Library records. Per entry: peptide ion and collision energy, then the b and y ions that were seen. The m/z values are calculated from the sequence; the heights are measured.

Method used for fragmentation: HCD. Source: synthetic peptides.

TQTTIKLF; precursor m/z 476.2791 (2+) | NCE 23
[166.086, 19] (y1),
[230.114, 74] (b2),
[279.170, 7] (y2),
[331.161, 8] (b3),
[337.198, 1] (b6++),
[393.740, 4] (b7++),
[407.265, 9] (y3),
[425.755, 3] (y7++),
[432.209, 2] (b4),
[520.349, 6] (y4),
[545.293, 4] (b5),
[621.397, 17] (y5),
[673.388, 3] (b6),
[722.445, 100] (y6),
[786.472, 17] (b7),
[850.503, 1] (y7)

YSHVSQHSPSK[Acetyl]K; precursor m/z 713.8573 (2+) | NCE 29
[147.113, 6] (y1),
[317.218, 10] (y2),
[388.162, 67] (b3),
[487.230, 33] (b4),
[501.303, 59] (y4),
[588.335, 40] (y5),
[588.810, 100] (y10++),
[632.326, 46] (y11++),
[640.805, 14] (b11++),
[725.394, 26] (y6),
[839.379, 12] (b7),
[926.411, 27] (b8),
[940.485, 88] (y8),
[1039.553, 34] (y9),
[1110.496, 9] (b10)

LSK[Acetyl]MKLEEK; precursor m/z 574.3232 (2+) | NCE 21
[147.113, 26] (y1),
[201.123, 10] (b2),
[276.155, 89] (y2),
[371.229, 17] (b3),
[405.198, 9] (y3),
[474.265, 64] (y7++),
[501.270, 2] (b8++),
[502.269, 10] (b4),
[517.781, 100] (y8++),
[518.282, 38] (y4),
[630.364, 2] (b5),
[646.377, 18] (y5),
[743.448, 8] (b6),
[777.417, 34] (y6),
[872.491, 93] (b7),
[947.523, 19] (y7),
[1001.534, 31] (b8),
[1034.555, 8] (y8)

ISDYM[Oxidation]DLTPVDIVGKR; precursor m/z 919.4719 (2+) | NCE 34
[175.119, 16] (y1),
[201.123, 5] (b2),
[303.214, 2] (y2),
[316.150, 15] (b3),
[360.235, 13] (y3),
[442.272, 4] (y8++),
[459.304, 9] (y4),
[479.214, 3] (b4),
[572.388, 31] (y5),
[626.249, 3] (b5),
[687.415, 8] (y6),
[741.276, 7] (b6),
[761.900, 1] (y13++),
[786.483, 3] (y7),
[883.536, 100] (y8),
[984.584, 40] (y9),
[1097.668, 17] (y10),
[1212.695, 19] (y11),
[1359.730, 3] (y12)

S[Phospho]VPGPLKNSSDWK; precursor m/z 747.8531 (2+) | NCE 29
[147.113, 3] (y1),
[333.192, 19] (y2),
[537.783, 4] (y9++),
[566.293, 3] (y10++),
[614.820, 100] (y11++),
[622.283, 1] (y5),
[664.354, 5] (y12++),
[736.326, 2] (y6),
[864.421, 3] (y7),
[1074.558, 5] (y9),
[1131.579, 5] (y10),
[1162.514, 3] (b11),
[1228.632, 6] (y11)

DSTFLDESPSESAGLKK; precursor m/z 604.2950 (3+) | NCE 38
[147.113, 17] (y1),
[203.066, 14] (b2),
[275.208, 21] (y2),
[302.195, 1] (y6++),
[304.114, 9] (b3),
[388.292, 6] (y3),
[410.232, 2] (y8++),
[445.313, 25] (y4),
[451.182, 2] (b4),
[458.759, 51] (y9++),
[502.275, 16] (y10++),
[516.350, 19] (y5),
[566.796, 3] (y11++),
[603.382, 38] (y6),
[624.309, 10] (y12++),
[680.851, 4] (y13++),
[732.425, 19] (y7),
[754.386, 1] (y14++),
[819.457, 42] (y8),
[916.510, 100] (y9),
[1003.542, 33] (y10),
[1132.584, 10] (y11),
[1247.611, 20] (y12),
[1360.695, 2] (y13)

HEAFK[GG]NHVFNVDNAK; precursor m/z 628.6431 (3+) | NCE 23
[147.113, 23] (y1),
[218.150, 7] (y2),
[267.109, 45] (b2),
[332.193, 19] (y3),
[338.146, 8] (b3),
[489.731, 35] (b7++),
[539.265, 79] (b8++),
[660.331, 13] (y6),
[719.355, 13] (b11++),
[773.892, 21] (y12++),
[776.868, 43] (b12++),
[807.400, 65] (y7),
[809.410, 100] (y13++),
[833.890, 28] (b13++),
[869.408, 22] (b14++),
[873.932, 74] (y14++),
[906.468, 20] (y8)

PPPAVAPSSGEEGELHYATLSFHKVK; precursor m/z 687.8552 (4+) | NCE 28
[147.113, 3] (y1),
[195.113, 5] (b2),
[246.181, 4] (y2),
[256.171, 2] (y4++),
[329.705, 1] (y5++),
[363.203, 15] (b4),
[373.221, 2] (y6++),
[374.276, 6] (y3),
[462.271, 37] (b5),
[480.287, 2] (y8++),
[511.335, 7] (y4),
[533.308, 100] (b6),
[543.963, 4] (y14+++),
[586.977, 3] (y15+++),
[597.338, 2] (y10++),
[629.992, 2] (y16+++),
[648.999, 4] (y17+++),
[658.404, 5] (y5),
[665.867, 14] (y11++),
[678.009, 5] (y18+++),
[717.393, 12] (b8),
[722.409, 10] (y12++),
[739.371, 22] (y20+++),
[745.436, 10] (y6),
[763.050, 3] (y21+++),
[778.373, 3] (b16++),
[786.930, 5] (y13++),
[804.425, 5] (b9),
[815.441, 39] (y14++),
[835.080, 1] (b24+++),
[852.103, 3] (y24+++),
[858.520, 3] (y7),
[859.905, 1] (b17++),
[861.446, 9] (b10),
[868.103, 1] (b25+++),
[879.962, 29] (y15++),
[884.454, 6] (y25+++),
[895.423, 3] (b18++),
[944.484, 13] (y16++),
[945.947, 4] (b19++),
[959.567, 5] (y8),
[972.994, 25] (y17++),
[990.489, 9] (b11),
[1016.510, 21] (y18++),
[1030.604, 7] (y9),
[1060.026, 19] (y19++),
[1108.553, 11] (y20++),
[1119.532, 2] (b12),
[1144.071, 1] (y21++),
[1193.668, 8] (y10),
[1330.727, 5] (y11),
[1418.680, 1] (b15)

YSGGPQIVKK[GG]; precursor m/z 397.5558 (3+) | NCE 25
[251.103, 32] (b2),
[261.156, 25] (y1),
[365.146, 17] (b4),
[389.251, 41] (y2),
[413.761, 100] (y6++),
[442.272, 37] (y7++),
[470.782, 10] (y8++),
[488.319, 53] (y3),
[514.298, 17] (y9++),
[590.257, 13] (b6),
[601.403, 42] (y4),
[729.462, 13] (y5),
[826.515, 19] (y6)